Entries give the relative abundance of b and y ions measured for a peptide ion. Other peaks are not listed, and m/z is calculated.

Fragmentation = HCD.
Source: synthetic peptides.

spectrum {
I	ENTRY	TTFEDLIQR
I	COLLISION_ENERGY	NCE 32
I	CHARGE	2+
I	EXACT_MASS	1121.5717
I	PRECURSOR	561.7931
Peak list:
203.103;39% <b2>, 303.178;17% <y2>, 350.171;2% <b3>, 416.262;21% <y3>, 460.745;7% <y7(2+)>
479.214;1% <b4>, 529.346;32% <y4>, 594.241;1% <b5>, 644.373;64% <y5>, 773.415;65% <y6>
920.484;100% <y7>, 1021.531;6% <y8>
}

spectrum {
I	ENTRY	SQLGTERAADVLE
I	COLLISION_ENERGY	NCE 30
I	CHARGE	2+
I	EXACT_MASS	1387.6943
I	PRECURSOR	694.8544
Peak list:
148.060;38% <y1>, 216.098;100% <b2>, 261.145;70% <y2>, 329.182;17% <b3>, 360.213;2% <y3>
386.203;2% <b4>, 422.220;2% <b8(2+)>, 457.738;3% <b9(2+)>, 515.252;53% <b10(2+)>, 564.786;16% <b11(2+)>
587.309;2% <y11(2+)>, 616.294;69% <b6>, 621.328;2% <b12(2+)>, 772.395;7% <b7>, 773.415;7% <y7>
843.432;4% <b8>, 902.458;8% <y8>, 914.469;17% <b9>, 1003.505;9% <y9>, 1029.496;82% <b10>
1060.527;49% <y10>, 1128.564;87% <b11>, 1173.611;47% <y11>, 1241.648;16% <b12>
}

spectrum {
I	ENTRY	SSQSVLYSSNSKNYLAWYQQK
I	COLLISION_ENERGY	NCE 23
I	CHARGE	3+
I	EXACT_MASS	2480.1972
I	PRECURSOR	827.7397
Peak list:
390.162;4% <b4>, 489.230;8% <b5>, 566.293;12% <y4>, 752.373;17% <y5>, 773.363;8% <b14(2+)>
815.405;8% <y13(2+)>, 823.410;21% <y6>, 858.921;25% <y14(2+)>, 936.494;12% <y7>, 940.452;50% <y15(2+)>
996.994;100% <y16(2+)>, 1046.529;21% <y17(2+)>, 1090.045;42% <y18(2+)>, 1154.074;4% <y19(2+)>
}

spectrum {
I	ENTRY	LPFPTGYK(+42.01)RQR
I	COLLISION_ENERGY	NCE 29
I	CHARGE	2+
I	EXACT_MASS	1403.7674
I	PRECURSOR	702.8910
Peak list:
175.119;42% <y1>, 211.144;57% <b2>, 303.178;10% <y2>, 358.213;26% <b3>, 524.288;86% <y8(2+)>
597.823;44% <y9(2+)>, 646.349;100% <y10(2+)>, 849.469;5% <y6>, 1047.569;36% <y8>, 1102.604;4% <b9>
1194.638;14% <y9>, 1230.663;9% <b10>
}

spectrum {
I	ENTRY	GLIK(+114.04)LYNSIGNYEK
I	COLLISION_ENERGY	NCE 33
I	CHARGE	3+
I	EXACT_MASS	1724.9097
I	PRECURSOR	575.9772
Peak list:
147.113;9% <y1>, 171.113;19% <b2>, 276.155;12% <y2>, 284.197;7% <b3>, 362.187;2% <y6(2+)>
439.219;15% <y3>, 502.282;1% <b8(2+)>, 526.335;7% <b4>, 553.262;8% <y4>, 610.283;100% <y5>
639.419;7% <b5>, 721.867;8% <y11(2+)>, 723.367;22% <y6>, 778.409;4% <y12(2+)>, 802.482;4% <b6>
810.399;22% <y7>, 916.525;1% <b7>, 924.442;16% <y8>, 1003.557;4% <b8>, 1087.505;13% <y9>
1200.589;9% <y10>
}

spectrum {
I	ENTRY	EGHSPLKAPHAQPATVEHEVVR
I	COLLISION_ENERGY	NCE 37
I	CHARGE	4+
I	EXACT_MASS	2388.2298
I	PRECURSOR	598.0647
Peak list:
175.119;55% <y1>, 187.071;5% <b2>, 274.187;5% <y2>, 320.182;47% <y5(2+)>, 324.130;59% <b3>
373.256;36% <y3>, 411.162;36% <b4>, 484.762;7% <y8(2+)>, 491.592;9% <y13(3+)>, 502.298;71% <y4>
523.943;5% <y14(3+)>, 563.294;7% <b11(2+)>, 568.807;45% <y10(2+)>, 627.323;33% <b12(2+)>, 639.357;100% <y5>
660.366;9% <y18(3+)>, 736.884;17% <y13(2+)>, 761.892;6% <b15(2+)>, 768.400;67% <y6>, 785.410;37% <y14(2+)>
867.468;37% <y7>, 884.976;16% <y16(2+)>, 968.516;42% <y8>, 1039.553;8% <y9>, 1136.606;93% <y10>
}

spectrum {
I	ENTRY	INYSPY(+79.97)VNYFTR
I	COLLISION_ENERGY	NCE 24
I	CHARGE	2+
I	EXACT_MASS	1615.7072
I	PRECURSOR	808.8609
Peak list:
175.119;2% <y1>, 228.134;43% <b2>, 276.167;2% <y2>, 391.198;24% <b3>, 423.235;3% <y3>
478.230;22% <b4>, 570.250;84% <y8(2+)>, 586.298;2% <y4>, 613.766;20% <y9(2+)>, 695.297;22% <y10(2+)>
700.341;4% <y5>, 752.319;4% <y11(2+)>, 799.410;3% <y6>, 1031.423;2% <b8>, 1042.439;2% <y7>
1139.492;100% <y8>, 1226.524;38% <y9>, 1389.588;10% <y10>
}

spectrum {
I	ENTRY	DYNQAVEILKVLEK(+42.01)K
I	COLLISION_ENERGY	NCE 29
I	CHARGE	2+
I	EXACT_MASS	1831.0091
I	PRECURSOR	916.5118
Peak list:
147.113;22% <y1>, 279.098;25% <b2>, 317.218;68% <y2>, 393.140;22% <b3>, 446.261;28% <y3>
521.199;37% <b4>, 559.345;41% <y4>, 592.236;73% <b5>, 620.897;5% <y10(2+)>, 656.416;5% <y11(2+)>
658.413;33% <y5>, 691.305;23% <b6>, 720.445;16% <y12(2+)>, 777.467;50% <y13(2+)>, 786.508;42% <y6>
820.347;16% <b7>, 858.998;26% <y14(2+)>, 899.592;52% <y7>, 933.431;17% <b8>, 1012.677;35% <y8>
1046.515;9% <b9>, 1141.719;100% <y9>, 1240.787;83% <y10>, 1273.679;18% <b11>, 1311.825;59% <y11>
1386.763;14% <b12>, 1439.883;5% <y12>, 1515.805;15% <b13>
}

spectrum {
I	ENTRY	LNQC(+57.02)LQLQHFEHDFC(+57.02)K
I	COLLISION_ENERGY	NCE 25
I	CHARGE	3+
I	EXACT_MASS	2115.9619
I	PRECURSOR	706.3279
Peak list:
228.134;28% <b2>, 307.143;4% <y2>, 356.193;11% <b3>, 454.212;9% <y3>, 516.224;7% <b4>
560.237;11% <y8(2+)>, 624.267;7% <y9(2+)>, 680.809;20% <y10(2+)>, 744.838;28% <y11(2+)>, 801.380;52% <y12(2+)>
832.386;2% <b13(2+)>, 881.395;100% <y13(2+)>, 945.425;93% <y14(2+)>, 982.409;9% <y7>, 985.935;2% <b15(2+)>
1002.446;43% <y15(2+)>, 1119.468;7% <y8>
}

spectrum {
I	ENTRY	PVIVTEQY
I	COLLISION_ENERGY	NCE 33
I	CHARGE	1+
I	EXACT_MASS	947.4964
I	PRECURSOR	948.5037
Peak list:
182.081;3% <y1>, 197.128;87% <b2>, 310.140;11% <y2>, 310.213;100% <b3>, 409.281;28% <b4>
439.182;2% <y3>, 510.329;11% <b5>, 540.230;2% <y4>, 639.371;6% <b6>, 767.430;4% <b7>
}

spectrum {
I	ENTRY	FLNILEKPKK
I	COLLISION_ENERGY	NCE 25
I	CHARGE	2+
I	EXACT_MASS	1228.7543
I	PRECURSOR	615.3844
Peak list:
147.113;26% <y1>, 261.160;49% <b2>, 275.208;5% <y2>, 372.261;38% <y3>, 375.203;75% <b3>
428.287;2% <y7(2+)>, 485.308;79% <y8(2+)>, 488.287;30% <b4>, 500.355;33% <y4>, 541.850;32% <y9(2+)>
601.371;13% <b5>, 629.398;47% <y5>, 730.413;15% <b6>, 742.482;100% <y6>, 855.566;37% <y7>
858.508;5% <b7>, 955.561;2% <b8>, 969.609;98% <y8>, 1082.693;4% <y9>, 1083.656;20% <b9>
}